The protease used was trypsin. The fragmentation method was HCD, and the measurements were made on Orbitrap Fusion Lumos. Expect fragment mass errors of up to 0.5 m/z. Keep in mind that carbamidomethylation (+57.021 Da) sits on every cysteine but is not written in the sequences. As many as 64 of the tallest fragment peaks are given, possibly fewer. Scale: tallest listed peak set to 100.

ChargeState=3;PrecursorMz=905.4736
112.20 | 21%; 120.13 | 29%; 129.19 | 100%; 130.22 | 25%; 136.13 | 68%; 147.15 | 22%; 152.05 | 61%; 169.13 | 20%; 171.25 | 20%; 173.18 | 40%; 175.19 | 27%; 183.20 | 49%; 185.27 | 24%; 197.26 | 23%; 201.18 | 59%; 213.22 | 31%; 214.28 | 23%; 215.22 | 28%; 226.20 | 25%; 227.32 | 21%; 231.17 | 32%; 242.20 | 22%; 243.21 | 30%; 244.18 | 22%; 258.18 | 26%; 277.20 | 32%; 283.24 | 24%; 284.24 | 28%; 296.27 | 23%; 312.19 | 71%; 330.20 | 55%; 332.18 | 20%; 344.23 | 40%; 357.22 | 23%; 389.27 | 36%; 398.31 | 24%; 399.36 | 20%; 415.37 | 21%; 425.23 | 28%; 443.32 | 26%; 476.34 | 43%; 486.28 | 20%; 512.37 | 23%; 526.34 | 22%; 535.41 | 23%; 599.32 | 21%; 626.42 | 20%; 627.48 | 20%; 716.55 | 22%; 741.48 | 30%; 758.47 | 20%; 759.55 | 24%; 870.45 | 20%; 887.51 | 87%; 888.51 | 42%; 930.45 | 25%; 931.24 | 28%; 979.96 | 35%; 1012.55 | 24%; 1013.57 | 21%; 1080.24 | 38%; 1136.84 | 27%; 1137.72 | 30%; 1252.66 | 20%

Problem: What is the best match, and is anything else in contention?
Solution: VTELLSLVGLGDKHDSYPSNLSGGQK - 0.99

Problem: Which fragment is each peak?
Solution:
ion	m/z
y1-H2O	129.19
immonium Y	136.13
y1	147.15
a2	173.18
b2-H2O	183.20
b2	201.18
y2-NH3	258.18
b3-H2O	312.19
b3	330.20
y3	332.18
y4	389.27
b4-H2O	425.23
b4	443.32
y5	476.34
y14++	759.55
y9-NH3	870.45
y9	887.51
y9 isotope	888.51
y18++	930.45
y19++	979.96
y21++	1080.24
y22++	1136.84
y11	1137.72
y12	1252.66

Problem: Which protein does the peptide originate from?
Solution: Methionine import ATP-binding protein MetN (metN, P63356), residues 121 to 146.

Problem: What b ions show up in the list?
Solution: b2, b3 and b4.

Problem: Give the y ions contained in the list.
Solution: y1, y3, y4, y5, y9, y11, y12, y14, y18, y19, y21 and y22.